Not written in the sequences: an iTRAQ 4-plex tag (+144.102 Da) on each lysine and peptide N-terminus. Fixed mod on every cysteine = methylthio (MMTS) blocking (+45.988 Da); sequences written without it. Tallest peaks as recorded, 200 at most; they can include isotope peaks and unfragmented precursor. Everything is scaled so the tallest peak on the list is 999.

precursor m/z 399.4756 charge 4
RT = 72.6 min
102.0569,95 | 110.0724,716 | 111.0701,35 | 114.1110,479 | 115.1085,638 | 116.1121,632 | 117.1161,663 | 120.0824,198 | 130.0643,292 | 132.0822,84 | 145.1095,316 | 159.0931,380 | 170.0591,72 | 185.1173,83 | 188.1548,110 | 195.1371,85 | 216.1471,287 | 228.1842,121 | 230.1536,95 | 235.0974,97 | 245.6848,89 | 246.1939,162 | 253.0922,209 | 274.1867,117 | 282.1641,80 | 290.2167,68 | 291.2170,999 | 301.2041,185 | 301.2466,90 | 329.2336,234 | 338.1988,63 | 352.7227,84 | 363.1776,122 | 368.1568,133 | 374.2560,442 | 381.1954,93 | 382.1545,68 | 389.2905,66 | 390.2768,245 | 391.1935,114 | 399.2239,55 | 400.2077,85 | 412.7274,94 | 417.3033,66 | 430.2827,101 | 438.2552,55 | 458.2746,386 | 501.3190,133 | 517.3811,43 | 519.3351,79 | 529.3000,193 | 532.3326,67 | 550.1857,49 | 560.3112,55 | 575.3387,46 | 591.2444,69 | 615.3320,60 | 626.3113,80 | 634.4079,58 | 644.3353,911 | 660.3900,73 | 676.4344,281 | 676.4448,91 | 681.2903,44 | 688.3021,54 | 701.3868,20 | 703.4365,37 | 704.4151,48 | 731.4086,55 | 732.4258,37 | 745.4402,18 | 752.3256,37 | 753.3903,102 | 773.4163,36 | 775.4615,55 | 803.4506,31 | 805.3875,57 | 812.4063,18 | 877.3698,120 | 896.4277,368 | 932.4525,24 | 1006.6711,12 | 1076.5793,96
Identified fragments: 291.2170 is y1, 644.3353 is b8-NH3²⁺, 117.1161 is tag reporter, 115.1085 is tag reporter, 116.1121 is tag reporter, 114.1110 is tag reporter, 159.0931 is imm(W), 145.1095 is whole tag, 676.4344 is a3, 390.2768 is y2, 501.3190 is b2-NH3, 274.1867 is y1-NH3, 1076.5793 is b6, 352.7227 is b3²⁺, 519.3351 is y3, 417.3033 is b1, 775.4615 is b4
Candidates, best first:
- KTWAWDEVK [confident]
Modifications: only the fixed ones
Formula: C67[13C]9H115N16[15N]3O18
Theoretical neutral mass: 1593.8880 Da
Bond coverage: 6 of 8
Protein's organism: Acidithiobacillus ferrooxidans
Neutral mass: 1593.873 Da

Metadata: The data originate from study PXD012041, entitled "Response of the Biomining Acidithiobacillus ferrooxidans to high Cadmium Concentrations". organism=Acidithiobacillus ferrooxidans ATCC 53993. Recorded for this sample: strain: ATCC 53993; material: cells; itraq mix: control (114), adapted to 100 mM CdSO4 (115), 60 min shock in 75 mM CdSO4 (116). Peptides were generated by digestion with trypsin. Spectra were acquired on TripleTOF 5600.